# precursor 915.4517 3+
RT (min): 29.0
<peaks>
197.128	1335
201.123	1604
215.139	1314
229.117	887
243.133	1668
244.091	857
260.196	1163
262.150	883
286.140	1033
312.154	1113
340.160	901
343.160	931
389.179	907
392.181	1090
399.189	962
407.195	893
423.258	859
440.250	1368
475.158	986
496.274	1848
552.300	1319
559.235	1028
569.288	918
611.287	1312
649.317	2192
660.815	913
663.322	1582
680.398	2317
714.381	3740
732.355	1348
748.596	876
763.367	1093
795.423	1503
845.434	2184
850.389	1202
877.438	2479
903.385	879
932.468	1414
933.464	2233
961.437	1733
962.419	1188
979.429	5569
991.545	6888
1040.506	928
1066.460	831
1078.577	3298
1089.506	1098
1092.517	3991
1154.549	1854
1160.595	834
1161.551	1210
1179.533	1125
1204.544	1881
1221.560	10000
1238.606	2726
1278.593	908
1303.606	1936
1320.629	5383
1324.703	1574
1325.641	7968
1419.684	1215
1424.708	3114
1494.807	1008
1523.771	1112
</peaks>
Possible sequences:
#1 KYDLENSELEVVSC[Carbamidomethyl]SPVDKEYIK - firm
Theoretical neutral mass: 2743.3262 Da
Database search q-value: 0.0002
Protein's organism: Plasmodium falciparum
Measured neutral mass: 2743.333 Da
Order not shown by the fragments: K1-D3, L4-E5, P16-V17, I22-K23
Labelled peaks: {"1221.56": "b10", "1325.64": "y11", "991.55": "y8", "979.43": "b8", "1320.63": "b11", "1092.52": "b9", "1078.58": "y9", "1424.71": "y12", "1238.61": "y10", "680.40": "y5", "649.32": "b5", "1303.61": "b11-NH3", "1204.54": "b10-NH3", "496.27": "y8++", "961.44": "b8-H2O", "243.13": "internal LE", "201.12": "internal DL-CO", "663.32": "y11++", "795.42": "y6", "440.25": "internal PVDK", "732.36": "internal PVDKEY", "197.13": "internal PV", "552.30": "y4", "215.14": "internal LE-CO", "611.29": "b10++", "1419.68": "b12", "1161.55": "b20++", "850.39": "b7", "962.42": "b8-NH3", "260.20": "y2", "312.15": "internal PVD", "1523.77": "y13", "763.37": "b6", "392.18": "internal YDL", "399.19": "internal SPVD", "569.29": "internal PVDKE", "660.82": "b11++", "389.18": "b3-H2O", "407.20": "b3", "229.12": "internal DL", "423.26": "y3", "244.09": "internal EN"}

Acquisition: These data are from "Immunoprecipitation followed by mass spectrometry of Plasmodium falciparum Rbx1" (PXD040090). Species sampled: Plasmodium falciparum 3D7. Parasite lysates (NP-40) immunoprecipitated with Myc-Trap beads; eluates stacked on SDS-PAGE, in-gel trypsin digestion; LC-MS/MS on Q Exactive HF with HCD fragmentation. Sample details: genotype: episomal PfRbx1-myc expression; treatment: Myc-Trap immunoprecipitation; extract: anti-Myc immunoprecipitate eluate. The sample was digested using trypsin. The instrument was Q Exactive HF, and the fragmentation method was HCD.